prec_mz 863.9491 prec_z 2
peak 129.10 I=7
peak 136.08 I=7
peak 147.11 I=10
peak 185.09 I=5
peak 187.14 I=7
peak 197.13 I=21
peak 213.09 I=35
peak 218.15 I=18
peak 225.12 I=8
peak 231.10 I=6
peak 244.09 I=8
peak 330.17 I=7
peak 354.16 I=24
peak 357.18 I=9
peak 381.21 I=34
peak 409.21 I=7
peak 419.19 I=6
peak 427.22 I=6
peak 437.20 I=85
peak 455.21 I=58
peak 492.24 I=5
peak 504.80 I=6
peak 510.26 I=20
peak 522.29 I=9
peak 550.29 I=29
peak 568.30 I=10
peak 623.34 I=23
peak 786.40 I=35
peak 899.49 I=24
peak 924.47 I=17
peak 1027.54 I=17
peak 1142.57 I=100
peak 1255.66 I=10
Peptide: QLETIDQLYLEYAK, 99%
Molecular formula: C79H123N17O26
Error: +0.7 ppm
Intensity explained: 73%
Bonds covered: 10 of 13
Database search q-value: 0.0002
Peak annotations: 129.10 (y1-H2O) | 136.08 (imm. Y) | 147.11 (y1) | 213.09 (int. ET-H2O) | 218.15 (y2) | 225.12 (b2-NH3) | 231.10 (int. ET) | 244.09 (int. DQ) | 330.17 (int. TID) | 354.16 (b3-NH3) | 357.18 (int. IDQ) | 381.21 (y3) | 455.21 (b4-NH3) | 492.24 (y4-H2O) | 510.26 (y4) | 568.30 (b5-NH3) | 623.34 (y5) | 786.40 (y6) | 899.49 (y7) | 924.47 (b8-NH3) | 1027.54 (y8) | 1142.57 (y9) | 1255.66 (y10)

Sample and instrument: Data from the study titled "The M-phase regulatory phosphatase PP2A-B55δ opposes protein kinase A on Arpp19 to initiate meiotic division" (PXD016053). The sample material stems from Xenopus laevis. Protease for the digest: trypsin. Mass spectrometer used: Q Exactive Plus.